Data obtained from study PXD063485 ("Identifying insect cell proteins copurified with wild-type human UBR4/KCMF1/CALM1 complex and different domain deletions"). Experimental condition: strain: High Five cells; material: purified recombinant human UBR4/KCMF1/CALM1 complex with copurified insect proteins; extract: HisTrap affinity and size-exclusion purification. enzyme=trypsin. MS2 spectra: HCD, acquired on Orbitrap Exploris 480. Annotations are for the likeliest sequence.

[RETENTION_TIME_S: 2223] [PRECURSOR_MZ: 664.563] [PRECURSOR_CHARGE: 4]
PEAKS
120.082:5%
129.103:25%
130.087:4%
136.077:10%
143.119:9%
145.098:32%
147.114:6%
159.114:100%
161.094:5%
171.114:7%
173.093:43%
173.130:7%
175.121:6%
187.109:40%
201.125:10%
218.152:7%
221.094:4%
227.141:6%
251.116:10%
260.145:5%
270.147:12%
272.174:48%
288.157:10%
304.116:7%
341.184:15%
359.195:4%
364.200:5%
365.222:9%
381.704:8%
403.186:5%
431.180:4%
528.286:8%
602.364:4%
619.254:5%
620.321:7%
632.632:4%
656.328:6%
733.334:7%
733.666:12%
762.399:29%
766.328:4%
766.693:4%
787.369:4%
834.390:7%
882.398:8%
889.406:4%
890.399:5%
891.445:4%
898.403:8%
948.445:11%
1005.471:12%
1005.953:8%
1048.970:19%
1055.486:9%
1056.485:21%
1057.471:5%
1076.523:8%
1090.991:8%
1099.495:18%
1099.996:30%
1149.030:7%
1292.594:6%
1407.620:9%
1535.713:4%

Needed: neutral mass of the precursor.
Result 2654.223 Da; calc: (m/z − 1.00728) × 4.

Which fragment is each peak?
y1 at 147.114, y2 at 218.152, y3 at 365.222, y4 at 528.286, y6 at 762.399, y6²⁺ at 381.704, y7 at 891.445, y9 at 1076.523, y11 at 1292.594, y12 at 1407.620, y13 at 1535.713, y15²⁺ at 898.403, y18²⁺ at 1048.970, y19²⁺ at 1099.495, y19³⁺ at 733.334, y20²⁺ at 1149.030, b2 at 187.109, b3 at 288.157, b4 at 359.195, y1-H2O at 129.103, y1-NH3 at 130.087, y2-NH3 at 201.125, y15-H2O²⁺ at 889.406, y19-NH3²⁺ at 1090.991, b3-H2O at 270.147, b4-H2O at 341.184, b20-H2O²⁺ at 1055.486, a2 at 159.114, int. AV-CO at 143.119, int. TA-CO at 145.098, int. AV at 171.114, int. TA at 173.093, int. MK at 260.145, int. TSD at 304.116, int. VTSD at 403.186, int. SDVE at 431.180, immonium F at 120.082, immonium Y at 136.077, y19³⁺+i at 733.666, y19²⁺+i at 1099.996

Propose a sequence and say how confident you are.
SVTAVTSDVEMKDSEANEPHYFAK
ID confidence: high, 99%